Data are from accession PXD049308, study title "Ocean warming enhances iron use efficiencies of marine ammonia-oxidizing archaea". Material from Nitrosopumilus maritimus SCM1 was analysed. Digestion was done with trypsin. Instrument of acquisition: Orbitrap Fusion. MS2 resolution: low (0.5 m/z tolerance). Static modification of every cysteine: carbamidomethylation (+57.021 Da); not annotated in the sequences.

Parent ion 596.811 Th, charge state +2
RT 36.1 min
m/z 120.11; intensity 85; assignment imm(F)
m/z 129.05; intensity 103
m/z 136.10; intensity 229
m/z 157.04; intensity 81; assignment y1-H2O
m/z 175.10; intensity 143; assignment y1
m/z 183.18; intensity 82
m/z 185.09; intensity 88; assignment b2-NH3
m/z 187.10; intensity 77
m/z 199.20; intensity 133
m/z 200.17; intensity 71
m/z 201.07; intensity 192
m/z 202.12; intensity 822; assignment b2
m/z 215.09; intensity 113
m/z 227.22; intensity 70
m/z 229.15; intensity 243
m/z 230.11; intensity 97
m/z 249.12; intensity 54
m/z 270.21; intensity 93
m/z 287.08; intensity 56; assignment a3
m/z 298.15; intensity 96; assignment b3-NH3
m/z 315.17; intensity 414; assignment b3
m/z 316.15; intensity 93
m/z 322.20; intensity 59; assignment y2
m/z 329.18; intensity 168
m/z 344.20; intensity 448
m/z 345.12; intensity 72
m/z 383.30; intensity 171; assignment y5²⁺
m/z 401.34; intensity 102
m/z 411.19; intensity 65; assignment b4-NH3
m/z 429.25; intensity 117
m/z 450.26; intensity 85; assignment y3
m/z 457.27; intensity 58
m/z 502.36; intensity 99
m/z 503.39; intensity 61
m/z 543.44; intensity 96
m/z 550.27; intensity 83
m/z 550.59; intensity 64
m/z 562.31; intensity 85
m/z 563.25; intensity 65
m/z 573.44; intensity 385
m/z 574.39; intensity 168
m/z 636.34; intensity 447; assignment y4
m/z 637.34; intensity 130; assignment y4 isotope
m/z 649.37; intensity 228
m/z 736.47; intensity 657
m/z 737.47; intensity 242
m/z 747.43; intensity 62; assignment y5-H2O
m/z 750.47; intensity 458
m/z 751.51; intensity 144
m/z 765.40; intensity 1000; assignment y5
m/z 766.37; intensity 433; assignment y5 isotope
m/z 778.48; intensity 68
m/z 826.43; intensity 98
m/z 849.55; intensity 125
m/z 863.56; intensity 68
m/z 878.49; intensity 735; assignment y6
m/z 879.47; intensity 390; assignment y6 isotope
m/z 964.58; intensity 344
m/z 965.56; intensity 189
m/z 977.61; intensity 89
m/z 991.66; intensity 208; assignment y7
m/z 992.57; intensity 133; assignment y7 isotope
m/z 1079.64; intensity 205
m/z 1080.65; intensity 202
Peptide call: SNLIEWQFR
Probability: 0.99
Modifications: none; Formula: C55H81N15O15; Calculated monoisotopic mass: 1191.6037 Da; Share of listed intensity explained: 45%; Bond coverage: 7 of 8; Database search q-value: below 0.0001; Source protein: Uncharacterized protein (Nmar_0688, A9A495); Residues: 34-42; Protein's organism: Nitrosopumilus maritimus; Residues the ladder does not order: S1-N2